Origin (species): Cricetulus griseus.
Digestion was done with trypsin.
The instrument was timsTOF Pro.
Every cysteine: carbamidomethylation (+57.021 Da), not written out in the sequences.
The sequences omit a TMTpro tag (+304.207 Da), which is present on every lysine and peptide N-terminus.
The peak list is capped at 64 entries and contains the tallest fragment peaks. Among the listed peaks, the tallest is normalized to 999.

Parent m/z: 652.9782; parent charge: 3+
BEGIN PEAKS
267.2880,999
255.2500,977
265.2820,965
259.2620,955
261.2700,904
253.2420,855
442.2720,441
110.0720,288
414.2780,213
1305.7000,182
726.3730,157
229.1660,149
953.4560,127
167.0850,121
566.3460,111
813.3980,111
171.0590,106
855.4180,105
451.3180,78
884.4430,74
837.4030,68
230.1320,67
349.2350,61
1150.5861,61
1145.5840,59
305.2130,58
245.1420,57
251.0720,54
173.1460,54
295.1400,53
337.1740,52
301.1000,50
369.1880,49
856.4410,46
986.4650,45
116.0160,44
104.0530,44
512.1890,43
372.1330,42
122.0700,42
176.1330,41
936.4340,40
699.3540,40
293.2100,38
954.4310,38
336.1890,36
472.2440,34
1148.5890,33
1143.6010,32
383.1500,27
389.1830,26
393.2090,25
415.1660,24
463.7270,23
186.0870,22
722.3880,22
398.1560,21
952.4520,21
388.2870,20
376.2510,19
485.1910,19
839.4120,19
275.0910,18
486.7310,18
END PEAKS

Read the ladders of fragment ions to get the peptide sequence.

Neutral mass 1955.913 Da (precursor m/z 652.9782, 3+).

y ions read from the C-terminal end; the starting point is water plus a proton (19.018):
y1 451.3180: +432.3002 = K(+304.21)
y2 566.3460: +115.0280 = D
y3 726.3730: +160.0270 = C(+57.02)
y4 855.4180: +129.0450 = E
y5 986.4650: +131.0470 = M
End of the y ladder to MH+: 970.46 = a gap, not read here

Reading from the N-terminal end, the b series starts at a proton (1.007):
b1 442.2720: +441.2647 = H with the terminal +304.21
b3 699.3540: +257.0820 = a gap consistent with C(+57.02) + P, or E + Q
b4 813.3980: +114.0440 = N
b5 884.4430: +71.0450 = A

Joining the ladders at b 884.4430 and y 986.4650: 87.02 = S

What the steps support is H{257.0820}NASMECDK; they leave the rest open.

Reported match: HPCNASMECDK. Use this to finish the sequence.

PC[Carbamidomethyl] weighs 257.083, for the gap of 257.0820.
Whole peptide: calculated 1955.915 Da, measured 1955.913.

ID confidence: confident, 99%
Labelled peaks: {"442.2720": "b1", "110.0720": "immonium H", "414.2780": "a1", "726.3730": "y3", "953.4560": "b6-H2O", "566.3460": "y2", "813.3980": "b4", "855.4180": "y4", "451.3180": "y1", "884.4430": "b5", "837.4030": "y4-H2O", "305.2130": "intact tag", "856.4410": "a5", "986.4650": "y5", "104.0530": "immonium M", "372.1330": "internal-PCN", "699.3540": "b3", "954.4310": "b6-NH3"}